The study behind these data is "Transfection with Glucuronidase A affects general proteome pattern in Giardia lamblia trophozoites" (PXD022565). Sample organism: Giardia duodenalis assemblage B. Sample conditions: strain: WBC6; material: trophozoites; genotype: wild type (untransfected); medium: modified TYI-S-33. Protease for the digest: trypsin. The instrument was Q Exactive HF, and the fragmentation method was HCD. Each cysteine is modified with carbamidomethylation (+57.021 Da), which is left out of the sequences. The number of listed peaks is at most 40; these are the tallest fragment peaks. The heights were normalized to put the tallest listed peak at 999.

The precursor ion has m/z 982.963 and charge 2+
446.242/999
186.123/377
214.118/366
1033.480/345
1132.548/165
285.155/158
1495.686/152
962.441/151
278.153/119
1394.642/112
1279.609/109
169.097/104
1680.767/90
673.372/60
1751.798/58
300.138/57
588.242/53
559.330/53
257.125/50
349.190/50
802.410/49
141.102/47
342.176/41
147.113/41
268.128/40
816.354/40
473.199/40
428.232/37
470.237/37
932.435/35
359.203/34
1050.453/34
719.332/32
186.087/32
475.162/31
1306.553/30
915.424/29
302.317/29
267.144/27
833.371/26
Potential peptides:
- NVAGQTDFVACENIPAMK (very high, 99%)
Modified residues: only the fixed ones; Chemical formula: C83H133N23O28S2; Calculated monoisotopic mass: 1963.9132 Da; Matched intensity: 93%; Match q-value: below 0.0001; Measured neutral mass: 1963.911 Da
Peak annotations:
| m/z | ion |
|---|---|
| 147.113 | y(1) |
| 278.153 | y(2) |
| 349.190 | y(3) |
| 446.242 | y(4) |
| 559.330 | y(5) |
| 673.372 | y(6) |
| 802.410 | y(7) |
| 962.441 | y(8) |
| 1033.480 | y(9) |
| 1132.548 | y(10) |
| 1279.609 | y(11) |
| 1394.642 | y(12) |
| 1495.686 | y(13) |
| 1680.767 | y(15) |
| 1751.798 | y(16) |
| 214.118 | b(2) |
| 285.155 | b(3) |
| 342.176 | b(4) |
| 470.237 | b(5) |
| 833.371 | b(8) |
| 428.232 | y(4)-H2O |
| 267.144 | b(3)-H2O |
| 268.128 | b(3)-NH3 |
| 816.354 | b(8)-NH3 |
| 915.424 | b(9)-NH3 |
| 186.123 | a(2) |
| 141.102 | int PA-CO |
| 169.097 | int PA |
| 186.087 | int GQ |
| 257.125 | int AGQ |
| 300.138 | int PAM |
| 475.162 | int ACEN |